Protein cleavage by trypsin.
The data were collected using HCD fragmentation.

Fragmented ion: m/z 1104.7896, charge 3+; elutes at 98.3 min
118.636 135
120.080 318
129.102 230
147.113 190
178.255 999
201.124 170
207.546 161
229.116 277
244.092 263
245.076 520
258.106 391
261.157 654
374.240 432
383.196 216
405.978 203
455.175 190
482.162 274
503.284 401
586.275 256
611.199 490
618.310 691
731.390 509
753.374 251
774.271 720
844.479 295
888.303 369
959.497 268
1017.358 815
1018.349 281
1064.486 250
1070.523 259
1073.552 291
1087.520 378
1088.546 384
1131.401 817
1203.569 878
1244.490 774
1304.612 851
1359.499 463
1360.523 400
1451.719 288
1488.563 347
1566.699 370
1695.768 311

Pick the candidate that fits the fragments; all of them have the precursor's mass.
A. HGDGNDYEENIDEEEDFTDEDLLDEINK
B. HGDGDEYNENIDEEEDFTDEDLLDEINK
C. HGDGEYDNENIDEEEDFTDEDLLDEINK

HGDGDEYNENIDEEEDFTDEDLLDEINK, choice B.

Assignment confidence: confident, 99%
Peak annotations:
- y1, 147.11
- y2, 261.16
- y3, 374.24
- y4, 503.28
- y5, 618.31
- y6, 731.39
- y7, 844.48
- y8, 959.50
- y9, 1088.55
- y10, 1203.57
- y11, 1304.61
- y13, 1566.70
- y14, 1695.77
- b5, 482.16
- b6, 611.20
- b7, 774.27
- b8, 888.30
- b9, 1017.36
- b10, 1131.40
- b11, 1244.49
- b12, 1359.50
- b13, 1488.56
- y1-H2O, 129.10
- y9-H2O, 1070.52
- int(ID-CO), 201.12
- int(ID), 229.12
- int(NE), 244.09
- int(DE), 245.08
- Imm-F, 120.08